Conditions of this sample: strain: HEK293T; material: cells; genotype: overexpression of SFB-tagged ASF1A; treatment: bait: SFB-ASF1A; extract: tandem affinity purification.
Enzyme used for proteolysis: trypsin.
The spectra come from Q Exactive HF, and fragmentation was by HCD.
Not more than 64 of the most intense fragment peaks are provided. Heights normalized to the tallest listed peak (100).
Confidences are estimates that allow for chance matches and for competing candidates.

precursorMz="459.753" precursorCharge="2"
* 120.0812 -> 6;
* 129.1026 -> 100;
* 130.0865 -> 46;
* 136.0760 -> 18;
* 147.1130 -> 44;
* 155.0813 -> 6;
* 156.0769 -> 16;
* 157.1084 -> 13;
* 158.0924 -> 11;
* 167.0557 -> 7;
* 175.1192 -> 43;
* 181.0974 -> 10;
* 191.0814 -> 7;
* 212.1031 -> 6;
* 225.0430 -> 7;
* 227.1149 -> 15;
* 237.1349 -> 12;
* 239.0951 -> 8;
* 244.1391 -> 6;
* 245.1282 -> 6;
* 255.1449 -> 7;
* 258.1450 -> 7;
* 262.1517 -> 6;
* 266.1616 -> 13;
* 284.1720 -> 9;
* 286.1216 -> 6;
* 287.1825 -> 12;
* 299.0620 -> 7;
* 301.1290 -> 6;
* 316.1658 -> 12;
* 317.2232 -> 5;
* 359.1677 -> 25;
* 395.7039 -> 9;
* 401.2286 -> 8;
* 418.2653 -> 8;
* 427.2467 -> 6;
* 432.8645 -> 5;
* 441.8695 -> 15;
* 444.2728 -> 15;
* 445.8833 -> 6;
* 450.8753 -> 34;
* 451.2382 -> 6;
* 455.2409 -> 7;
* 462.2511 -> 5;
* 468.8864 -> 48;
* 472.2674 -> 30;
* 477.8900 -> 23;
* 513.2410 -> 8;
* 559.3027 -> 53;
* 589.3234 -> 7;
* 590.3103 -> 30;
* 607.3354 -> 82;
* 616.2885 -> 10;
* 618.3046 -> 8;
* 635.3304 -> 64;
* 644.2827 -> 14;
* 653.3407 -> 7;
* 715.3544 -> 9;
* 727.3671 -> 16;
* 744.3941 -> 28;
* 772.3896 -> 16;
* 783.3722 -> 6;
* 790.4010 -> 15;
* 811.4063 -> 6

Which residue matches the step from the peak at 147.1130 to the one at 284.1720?
Measured gap 137.0590 versus residue mass 137.0589: a match to histidine (H).

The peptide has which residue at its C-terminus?
That is lysine (K).

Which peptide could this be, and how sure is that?
RPFAYHK
Estimated confidence: high, 95%

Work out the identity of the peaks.
120.0812	Imm-F
129.1026	y1-H2O
130.0865	y1-NH3
136.0760	Imm-Y
147.1130	y1
237.1349	b2-NH3
266.1616	y2-H2O
284.1720	y2
316.1658	int. PFA
401.2286	b3
444.2728	a4
451.2382	precursor-NH3^2+
455.2409	b4-NH3
472.2674	b4
607.3354	a5
616.2885	int. PFAYH
618.3046	b5-NH3
635.3304	b5
744.3941	a6
772.3896	b6
Likely also present: SRDPGMVR, 2+, precursor 459.24. Ions: y1 175.1192, b2 244.1391, b3 359.1677, y4 462.2511, b5 513.2410, y5 559.3027, b6 644.2827